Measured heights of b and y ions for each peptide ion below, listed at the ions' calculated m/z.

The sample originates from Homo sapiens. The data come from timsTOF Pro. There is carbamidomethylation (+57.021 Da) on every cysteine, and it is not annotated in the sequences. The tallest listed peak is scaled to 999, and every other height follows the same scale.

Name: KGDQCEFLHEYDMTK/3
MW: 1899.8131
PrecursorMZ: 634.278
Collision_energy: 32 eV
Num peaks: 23
301.151 361 b_3
359.645 314 b_6++
379.201 999 y_3
462.200 447 y_7++
494.228 457 y_4
518.742 447 y_8++
558.251 285 b_9++
589.240 323 b_5
622.772 295 b_10++
657.291 514 y_5
704.304 380 b_11++
718.282 457 b_6
736.813 685 y_11++
761.817 552 b_12++
786.334 580 y_6
827.337 419 b_13++
858.356 495 y_13++
865.351 457 b_7
877.861 447 b_14++
886.866 352 y_14++
923.393 361 y_7
978.435 400 b_8
1115.494 542 b_9

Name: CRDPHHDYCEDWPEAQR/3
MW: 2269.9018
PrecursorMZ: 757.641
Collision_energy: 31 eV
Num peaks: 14
374.215 311 y_3
432.166 799 b_3
459.685 910 b_7++
503.257 111 y_4
541.217 633 b_8++
600.310 411 y_5
666.278 122 b_5
685.754 755 b_10++
743.267 633 b_11++
786.389 144 y_6
803.323 999 y_12++
836.307 400 b_12++
920.379 855 y_14++
1081.427 222 b_8

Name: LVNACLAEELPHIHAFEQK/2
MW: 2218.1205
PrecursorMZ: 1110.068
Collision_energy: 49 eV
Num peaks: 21
275.171 999 y_2
327.203 250 b_3
398.240 489 b_4
404.214 677 y_3
551.282 770 y_4
558.270 406 b_5
622.320 531 y_5
671.354 364 b_6
742.392 718 b_7
759.378 468 y_6
871.434 343 b_8
872.462 468 y_7
1000.477 125 b_9
1009.521 229 y_8
1106.574 323 y_9
1113.561 135 b_10
1347.673 270 b_12
1348.701 416 y_11
1460.757 270 b_13
1477.743 104 y_12
1668.853 479 b_15

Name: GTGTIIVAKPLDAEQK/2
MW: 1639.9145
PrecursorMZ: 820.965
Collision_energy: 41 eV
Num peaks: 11
275.171 683 y_2
404.214 734 y_3
430.230 999 b_5
543.314 594 b_6
590.278 430 y_5
642.382 506 b_7
800.415 873 y_7
841.514 291 b_9
928.510 253 y_8
999.547 746 y_9
1098.615 670 y_10

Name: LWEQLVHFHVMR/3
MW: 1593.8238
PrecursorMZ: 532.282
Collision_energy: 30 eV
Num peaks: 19
300.171 252 b_2
306.159 121 y_2
345.181 276 y_5++
405.228 165 y_3
413.711 999 y_6++
463.245 136 y_7++
519.787 238 y_8++
542.287 432 y_4
557.272 175 b_4
583.816 121 y_9++
645.343 116 b_10++
648.338 437 y_10++
689.355 834 y_5
741.377 189 y_11++
769.424 49 b_6
826.414 267 y_6
925.482 320 y_7
1038.567 155 y_8
1166.625 58 y_9

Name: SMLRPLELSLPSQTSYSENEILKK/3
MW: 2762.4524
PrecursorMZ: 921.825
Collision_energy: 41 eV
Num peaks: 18
388.292 736 y_3
470.768 999 b_8++
488.265 184 b_4
501.376 355 y_4
562.303 736 y_9++
570.826 631 b_10++
720.372 644 y_12++
726.898 579 b_13++
744.461 145 y_6
812.415 880 y_14++
827.444 381 b_7
868.957 710 y_15++
940.528 131 b_8
1123.599 329 y_9
1132.049 486 b_20++
1140.645 381 b_10
1210.631 552 y_10
1311.679 486 y_11